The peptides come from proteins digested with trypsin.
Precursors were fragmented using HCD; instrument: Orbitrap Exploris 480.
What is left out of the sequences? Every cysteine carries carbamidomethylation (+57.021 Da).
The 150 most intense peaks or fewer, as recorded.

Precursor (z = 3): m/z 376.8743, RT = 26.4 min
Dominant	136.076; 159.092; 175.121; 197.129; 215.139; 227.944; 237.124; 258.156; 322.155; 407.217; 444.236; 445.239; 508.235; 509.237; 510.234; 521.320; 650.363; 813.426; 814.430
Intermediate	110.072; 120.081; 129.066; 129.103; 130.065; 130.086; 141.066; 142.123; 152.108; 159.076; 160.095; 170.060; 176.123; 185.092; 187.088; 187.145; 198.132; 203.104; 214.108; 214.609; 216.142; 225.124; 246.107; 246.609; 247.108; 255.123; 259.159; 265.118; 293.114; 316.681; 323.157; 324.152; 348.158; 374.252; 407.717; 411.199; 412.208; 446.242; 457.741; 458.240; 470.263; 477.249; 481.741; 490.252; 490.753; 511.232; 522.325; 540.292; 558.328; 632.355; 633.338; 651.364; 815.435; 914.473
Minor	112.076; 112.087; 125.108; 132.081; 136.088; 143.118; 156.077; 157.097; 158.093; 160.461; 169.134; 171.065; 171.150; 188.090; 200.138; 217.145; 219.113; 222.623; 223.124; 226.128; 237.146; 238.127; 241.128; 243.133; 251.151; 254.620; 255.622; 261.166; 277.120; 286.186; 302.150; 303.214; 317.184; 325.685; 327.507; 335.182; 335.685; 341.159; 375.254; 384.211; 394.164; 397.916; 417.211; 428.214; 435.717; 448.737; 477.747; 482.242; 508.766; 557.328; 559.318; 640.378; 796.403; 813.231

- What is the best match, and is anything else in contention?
  - LTTYEFAKR, probability 0.99

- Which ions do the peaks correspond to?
  y5 at 650.363 | y6 at 813.426 | b2-H2O at 197.129 | y4 at 521.320 | int(TY-CO) at 237.124 | y1 at 175.121 | b2 at 215.139 | Y immonium at 136.076 | y6 13C at 814.430 | y6^2 at 407.217 | y5 13C at 651.364 | int(TY) at 265.118 | b2-H2O 13C at 198.132 | y7^2 at 457.741 | y3 at 374.252 | a2 at 187.145 | y4 13C at 522.325 | b2 13C at 216.142 | y6^2 13C at 407.717 | int(TY-H2O) at 247.108 | int(TT) at 203.104 | y1 13C at 176.123 | y5-H2O at 632.355 | int(TT-H2O) at 185.092 | y7 at 914.473 | F immonium at 120.081 | int(EFA) at 348.158 | y7^2 13C at 458.240 | int(YE) at 293.114 | y6 13C2 at 815.435 | y5-H2O^2 at 316.681 | y5-NH3 at 633.338 | y6-NH3 at 796.403 | y2 at 303.214 | y7-H2O^2 at 448.737 | y5^2 at 325.685 | int(TY-CO) 13C at 238.127 | y3 13C at 375.254 | b2 13C2 at 217.145 | int(TYE) at 394.164 | int(FA) at 219.113 | y5-H2O^2 13C at 317.184 | y4^2 at 261.166 | y1-NH3 at 158.093 | y2-NH3 at 286.186 | int(EF) at 277.120 | int(AK) at 200.138 | R-NH3 immonium at 112.087

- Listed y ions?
  y1, y2, y3, y4, y5, y6 and y7.

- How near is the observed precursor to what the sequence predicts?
  A theoretical m/z of 376.8731 puts the error at +3.2 ppm.